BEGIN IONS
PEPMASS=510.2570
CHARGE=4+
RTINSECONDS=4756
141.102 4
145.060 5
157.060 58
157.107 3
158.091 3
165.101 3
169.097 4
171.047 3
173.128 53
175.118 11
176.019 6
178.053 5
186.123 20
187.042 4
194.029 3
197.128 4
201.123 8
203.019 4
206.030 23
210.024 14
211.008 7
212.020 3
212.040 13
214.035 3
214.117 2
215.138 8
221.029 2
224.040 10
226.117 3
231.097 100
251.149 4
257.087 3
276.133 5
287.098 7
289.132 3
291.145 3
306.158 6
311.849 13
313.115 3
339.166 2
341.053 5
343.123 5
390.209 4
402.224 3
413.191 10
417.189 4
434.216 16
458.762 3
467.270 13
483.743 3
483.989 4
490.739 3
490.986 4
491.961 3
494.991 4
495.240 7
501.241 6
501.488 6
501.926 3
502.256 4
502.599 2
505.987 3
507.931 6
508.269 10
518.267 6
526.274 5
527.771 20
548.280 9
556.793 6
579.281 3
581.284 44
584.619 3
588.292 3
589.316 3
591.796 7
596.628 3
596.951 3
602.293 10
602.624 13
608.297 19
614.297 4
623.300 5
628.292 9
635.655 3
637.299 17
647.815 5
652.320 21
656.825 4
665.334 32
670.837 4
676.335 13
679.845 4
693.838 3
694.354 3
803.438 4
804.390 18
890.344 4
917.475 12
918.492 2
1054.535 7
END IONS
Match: EINKQATRGDC(cam)LAFQMR - strong, 90%
Modifications: carbamidomethylation on C11
Chemical formula: C84H140N28O27S2
Calculated monoisotopic mass: 2036.9884 Da
Error: +5.1 ppm
Bond coverage: 6 of 16
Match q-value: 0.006
Species: Homo sapiens
Neutral mass: 2036.999 Da
Identified fragments: {"y1-H2O": 157.11, "y1-NH3": 158.09, "y1": 175.12, "a2": 215.14, "y2-NH3": 289.13, "y4^2": 291.15, "y2": 306.16, "b3-H2O": 339.17, "y3-NH3": 417.19, "y3": 434.22, "b10-H2O^2": 548.28, "y4": 581.28, "b11-H2O^2": 628.29, "b11^2": 637.30, "y5": 652.32, "b12^2": 693.84}
Probable second peptide in the scan: SIFQHIQSAQSQR, 3+, precursor 510.60. Ions: b2 201.12, y3 390.21, y4 518.27, y6 676.34, y7 804.39, y8 917.48, y9 1054.54

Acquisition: The study covers Homo sapiens and Mus musculus. The digest was prepared with trypsin. Instrument: Q Exactive.